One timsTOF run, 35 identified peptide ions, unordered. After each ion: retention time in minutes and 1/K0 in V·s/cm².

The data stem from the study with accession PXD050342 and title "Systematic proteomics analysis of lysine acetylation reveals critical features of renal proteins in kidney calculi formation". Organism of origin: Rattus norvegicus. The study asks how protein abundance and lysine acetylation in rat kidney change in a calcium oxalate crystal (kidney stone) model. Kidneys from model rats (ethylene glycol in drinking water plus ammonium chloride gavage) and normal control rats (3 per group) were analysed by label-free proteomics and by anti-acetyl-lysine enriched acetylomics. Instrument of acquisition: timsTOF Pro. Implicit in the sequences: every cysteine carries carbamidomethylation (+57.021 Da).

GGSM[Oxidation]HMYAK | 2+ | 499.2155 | 7.4 min | 0.864
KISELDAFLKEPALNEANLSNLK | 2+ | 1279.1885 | 72.2 min | 1.338
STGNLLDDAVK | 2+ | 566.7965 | 36.9 min | 0.946
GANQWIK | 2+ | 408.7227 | 21.0 min | 0.767
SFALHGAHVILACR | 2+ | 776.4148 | 37.4 min | 1.116
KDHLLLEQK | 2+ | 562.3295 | 12.3 min | 0.939
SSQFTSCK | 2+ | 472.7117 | 8.1 min | 0.841
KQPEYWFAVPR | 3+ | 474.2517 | 52.4 min | 0.775
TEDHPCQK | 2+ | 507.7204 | 4.0 min | 0.838
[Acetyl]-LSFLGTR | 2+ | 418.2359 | 38.3 min | 0.799
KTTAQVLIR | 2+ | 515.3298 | 15.4 min | 0.895
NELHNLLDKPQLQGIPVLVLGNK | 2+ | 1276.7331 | 77.4 min | 1.358
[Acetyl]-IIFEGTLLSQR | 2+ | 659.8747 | 55.5 min | 0.975
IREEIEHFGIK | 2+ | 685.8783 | 28.6 min | 1.002
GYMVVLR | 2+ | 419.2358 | 41.0 min | 0.794
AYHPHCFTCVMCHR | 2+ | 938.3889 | 16.9 min | 1.155
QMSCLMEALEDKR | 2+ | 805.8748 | 51.3 min | 1.111
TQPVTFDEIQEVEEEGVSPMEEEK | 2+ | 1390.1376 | 73.9 min | 1.353
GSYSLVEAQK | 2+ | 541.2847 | 21.7 min | 0.903
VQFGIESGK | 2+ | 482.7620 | 27.9 min | 0.825
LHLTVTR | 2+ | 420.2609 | 17.6 min | 0.812
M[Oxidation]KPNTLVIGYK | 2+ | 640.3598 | 26.3 min | 0.969
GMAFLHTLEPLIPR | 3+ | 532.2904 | 77.6 min | 0.822
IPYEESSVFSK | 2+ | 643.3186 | 39.2 min | 0.973
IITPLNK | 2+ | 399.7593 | 26.4 min | 0.784
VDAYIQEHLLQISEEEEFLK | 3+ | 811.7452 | 78.0 min | 1.063
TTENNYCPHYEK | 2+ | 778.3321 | 10.2 min | 1.019
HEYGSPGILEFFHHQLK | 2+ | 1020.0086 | 59.6 min | 1.220
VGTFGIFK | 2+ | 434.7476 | 52.9 min | 0.796
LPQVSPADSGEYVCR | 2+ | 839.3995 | 38.4 min | 1.077
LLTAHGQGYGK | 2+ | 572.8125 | 10.1 min | 0.954
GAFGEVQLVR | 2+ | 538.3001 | 46.5 min | 0.881
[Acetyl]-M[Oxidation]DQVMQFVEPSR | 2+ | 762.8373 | 67.3 min | 1.050
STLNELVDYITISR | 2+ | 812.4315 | 79.8 min | 1.090
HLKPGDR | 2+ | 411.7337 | 5.0 min | 0.796